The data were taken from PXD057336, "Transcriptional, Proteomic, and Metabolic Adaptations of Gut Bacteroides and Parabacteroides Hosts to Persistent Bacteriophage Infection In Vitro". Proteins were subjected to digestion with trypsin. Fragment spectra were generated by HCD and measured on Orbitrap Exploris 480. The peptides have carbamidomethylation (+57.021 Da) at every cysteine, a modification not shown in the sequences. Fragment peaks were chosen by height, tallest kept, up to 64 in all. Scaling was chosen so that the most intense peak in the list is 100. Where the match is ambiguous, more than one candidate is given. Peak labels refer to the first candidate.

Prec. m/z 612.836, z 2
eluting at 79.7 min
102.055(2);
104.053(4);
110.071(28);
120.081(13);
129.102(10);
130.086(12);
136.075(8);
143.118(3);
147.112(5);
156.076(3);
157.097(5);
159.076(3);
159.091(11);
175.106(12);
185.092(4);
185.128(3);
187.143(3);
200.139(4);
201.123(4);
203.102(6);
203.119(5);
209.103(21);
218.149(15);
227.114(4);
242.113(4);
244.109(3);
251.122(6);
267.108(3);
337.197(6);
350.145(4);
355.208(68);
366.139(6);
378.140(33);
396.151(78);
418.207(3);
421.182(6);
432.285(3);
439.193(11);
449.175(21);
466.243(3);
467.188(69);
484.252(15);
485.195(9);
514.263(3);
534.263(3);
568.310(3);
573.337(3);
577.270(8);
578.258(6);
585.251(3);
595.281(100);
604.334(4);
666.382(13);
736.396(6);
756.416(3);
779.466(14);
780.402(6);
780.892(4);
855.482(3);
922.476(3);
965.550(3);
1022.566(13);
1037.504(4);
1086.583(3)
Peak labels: 147.112 -> y1 +K, 218.149 -> y2 +A, 432.285 -> y4 +TL, 666.382 -> y6 +AY, 779.466 -> y7 +L, 965.550 -> y8 +W, 1022.566 -> y9 +G, 203.102 -> b2 +TT, 129.102 -> y1-H2O, 130.086 -> y1-NH3, 200.139 -> y2-H2O, 201.123 -> y2-NH3, 185.092 -> b2-H2O, 242.113 -> b3-H2O, 175.106 -> a2, 136.075 -> immonium Y, 159.091 -> immonium W
Suggested sequence: TTGWLAYTLAK - near certain, 99%
PTMs: none
Formula: C58H89N13O16
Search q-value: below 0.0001